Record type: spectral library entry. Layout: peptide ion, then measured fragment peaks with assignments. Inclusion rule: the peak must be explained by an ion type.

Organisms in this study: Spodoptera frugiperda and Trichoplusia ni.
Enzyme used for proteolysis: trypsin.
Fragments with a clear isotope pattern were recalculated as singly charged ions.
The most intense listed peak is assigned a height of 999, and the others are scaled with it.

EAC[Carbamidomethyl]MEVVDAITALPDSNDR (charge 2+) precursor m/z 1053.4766
133.043	85	C(cam) immonium
175.119	244	y1
232.074	48	int(AC[Carbamidomethyl])
261.090	91	int(ME)
264.083	19	int(C[Carbamidomethyl]M-CO)
290.144	16	y2
292.079	60	int(C[Carbamidomethyl]M)
300.155	18	int(DAI)
343.107	247	b3-H2O
360.159	31	int(MEV)
361.117	264	b3
421.121	168	int(C[Carbamidomethyl]ME)
474.143	51	b4-H2O
491.222	445	y4
492.157	75	b4
520.188	58	int(C[Carbamidomethyl]MEV)
589.222	23	y5-NH3
603.191	115	b5-H2O
621.201	145	b5
686.272	113	y6-NH3
702.256	25	b6-H2O
703.301	999	y6
720.271	123	b6
798.374	17	y7-H2O
816.389	424	y7
819.340	21	b7
887.423	297	y8
934.360	26	b8
988.470	764	y9
1005.408	57	b9
1101.556	407	y10
1172.591	404	y11
1270.589	24	y12-NH3
1287.618	830	y12
1386.686	746	y13
1485.750	150	y14
1486.765	164	y14 13C
1614.792	200	y15
Match confidence: 99%